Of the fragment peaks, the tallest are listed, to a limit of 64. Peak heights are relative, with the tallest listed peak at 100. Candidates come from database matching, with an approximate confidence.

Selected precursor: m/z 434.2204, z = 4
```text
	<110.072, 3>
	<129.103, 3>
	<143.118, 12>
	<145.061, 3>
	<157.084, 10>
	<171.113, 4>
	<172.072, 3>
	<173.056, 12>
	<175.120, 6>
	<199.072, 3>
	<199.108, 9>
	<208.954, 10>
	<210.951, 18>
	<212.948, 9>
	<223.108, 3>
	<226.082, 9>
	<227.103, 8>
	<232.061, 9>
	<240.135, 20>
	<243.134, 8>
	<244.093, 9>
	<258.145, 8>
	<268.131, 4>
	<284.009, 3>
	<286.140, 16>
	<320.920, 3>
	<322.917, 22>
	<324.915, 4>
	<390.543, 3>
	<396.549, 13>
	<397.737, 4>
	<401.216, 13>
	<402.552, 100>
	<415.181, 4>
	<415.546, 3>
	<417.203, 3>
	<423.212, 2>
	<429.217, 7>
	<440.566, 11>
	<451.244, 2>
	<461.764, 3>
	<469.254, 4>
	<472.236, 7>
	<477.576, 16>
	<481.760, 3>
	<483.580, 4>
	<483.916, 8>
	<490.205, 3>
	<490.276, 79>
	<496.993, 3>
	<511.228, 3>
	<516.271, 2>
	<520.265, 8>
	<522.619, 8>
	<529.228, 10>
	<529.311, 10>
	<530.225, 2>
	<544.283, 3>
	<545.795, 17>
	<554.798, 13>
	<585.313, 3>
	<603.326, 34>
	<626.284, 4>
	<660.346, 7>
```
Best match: N(+0.98)GLENPEGGAHKKPER
How sure: very strong
Mods: deamidation on N1 | Calculated monoisotopic mass: 1732.8493 Da | Mass error: +1.9 ppm | Backbone bonds with an ion: 12 of 15 | From protein: DNA-binding protein RFX5 (RFX5, P48382) | Location: 268-283 | Taxon: Homo sapiens | Observed mass: 1732.852 Da | Residues the ladder does not order: N1-G2, G9-A10, H11-K12
Fragment annotation: y1 at 175.120 | y3 at 401.216 | y4 at 529.311 | y6^2 at 397.737 | y8^2 at 461.764 | y9^2 at 490.276 | y10^2 at 554.798 | y11^2 at 603.326 | y11^3 at 402.552 | y12^2 at 660.346 | y12^3 at 440.566 | y13^3 at 483.580 | b2 at 173.056 | b3 at 286.140 | b4 at 415.181 | b5 at 529.228 | b6 at 626.284 | b14^3 at 477.576 | y9-NH3^2 at 481.760 | y10-H2O^2 at 545.795 | b3-H2O at 268.131 | b11-H2O^2 at 530.225 | a2 at 145.061 | a3 at 258.145 | GL-CO internal at 143.118 | GL internal at 171.113 | PE-CO internal at 199.108 | EN-H2O internal at 226.082 | PE internal at 227.103 | LE internal at 243.134 | EN internal at 244.093 | Imm-H at 110.072

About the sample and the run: Taxonomy: Homo sapiens. Peptides were produced with trypsin as the protease. Fragmentation: HCD.